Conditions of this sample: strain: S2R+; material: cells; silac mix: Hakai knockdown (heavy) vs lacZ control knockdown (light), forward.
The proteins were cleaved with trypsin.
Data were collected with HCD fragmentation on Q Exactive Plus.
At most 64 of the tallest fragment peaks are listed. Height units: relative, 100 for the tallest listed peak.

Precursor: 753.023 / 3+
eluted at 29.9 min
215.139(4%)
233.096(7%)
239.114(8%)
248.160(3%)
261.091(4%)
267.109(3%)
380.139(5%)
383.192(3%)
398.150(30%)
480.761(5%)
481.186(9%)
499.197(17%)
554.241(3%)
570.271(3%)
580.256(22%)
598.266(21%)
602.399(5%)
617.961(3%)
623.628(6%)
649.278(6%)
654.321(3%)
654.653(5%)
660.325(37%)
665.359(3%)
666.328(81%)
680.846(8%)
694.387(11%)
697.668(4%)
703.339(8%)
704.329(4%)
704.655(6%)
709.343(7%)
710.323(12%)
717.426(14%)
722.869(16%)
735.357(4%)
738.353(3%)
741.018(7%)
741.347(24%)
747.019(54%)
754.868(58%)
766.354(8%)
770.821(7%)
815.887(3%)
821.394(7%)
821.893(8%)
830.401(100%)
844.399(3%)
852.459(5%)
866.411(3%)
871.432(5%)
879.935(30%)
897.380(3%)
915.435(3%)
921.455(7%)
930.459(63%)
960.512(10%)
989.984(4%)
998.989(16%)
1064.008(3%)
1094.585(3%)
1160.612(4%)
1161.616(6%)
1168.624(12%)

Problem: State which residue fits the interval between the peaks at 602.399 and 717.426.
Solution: The step is 115.027; aspartate (D) has residue mass 115.027 and matches it.

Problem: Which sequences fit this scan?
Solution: MEHTVPSDREDQDDRVVTK (confidence 0.99)

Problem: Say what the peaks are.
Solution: 215.139 (y4-NH3++) | 233.096 (a2+) | 239.114 (internal HT) | 248.160 (y2+) | 261.091 (b2+) | 267.109 (internal EH) | 380.139 (b3-H2O+) | 398.150 (b3+) | 480.761 (y8++) | 481.186 (b4-H2O+) | 499.197 (b4+) | 570.271 (a5+) | 580.256 (b5-H2O+) | 598.266 (b5+) | 602.399 (y5+) | 649.278 (b11++) | 666.328 (y17+++) | 680.846 (y11++) | 709.343 (y18+++) | 717.426 (y6+) | 738.353 (y12++) | 747.019 (parent-H2O+++) | 770.821 (b13++) | 821.394 (y14-H2O++) | 821.893 (y14-NH3++) | 830.401 (y14++) | 879.935 (y15++) | 897.380 (b8+) | 921.455 (y16-H2O++) | 930.459 (y16++) | 960.512 (y8+) | 989.984 (y17-H2O++) | 998.989 (y17++)